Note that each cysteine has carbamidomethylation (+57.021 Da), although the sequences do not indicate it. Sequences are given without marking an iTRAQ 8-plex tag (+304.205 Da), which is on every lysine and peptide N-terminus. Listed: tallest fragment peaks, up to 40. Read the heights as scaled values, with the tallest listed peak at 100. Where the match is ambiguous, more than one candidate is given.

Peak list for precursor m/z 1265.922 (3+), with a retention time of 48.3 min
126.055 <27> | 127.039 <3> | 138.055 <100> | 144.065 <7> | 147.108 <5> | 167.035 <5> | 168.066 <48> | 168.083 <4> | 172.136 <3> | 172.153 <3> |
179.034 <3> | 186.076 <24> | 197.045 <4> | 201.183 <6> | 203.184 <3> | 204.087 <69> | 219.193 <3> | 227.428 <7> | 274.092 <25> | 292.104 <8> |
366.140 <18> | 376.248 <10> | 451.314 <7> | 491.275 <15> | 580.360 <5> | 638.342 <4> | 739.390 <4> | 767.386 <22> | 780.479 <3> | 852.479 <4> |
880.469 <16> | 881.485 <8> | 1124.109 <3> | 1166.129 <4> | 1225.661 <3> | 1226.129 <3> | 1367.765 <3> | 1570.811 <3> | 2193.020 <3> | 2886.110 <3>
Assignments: no assignments
Putative IDs: not identified
Neutral mass: 3794.744 Da

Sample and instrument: The origin of the sample is Capra hircus. Sample conditions: strain: Anhui white goat; material: ovary; itraq mix: prepubertal and pubertal ovaries. The protease used was trypsin. Acquisition instrument: Q Exactive HF.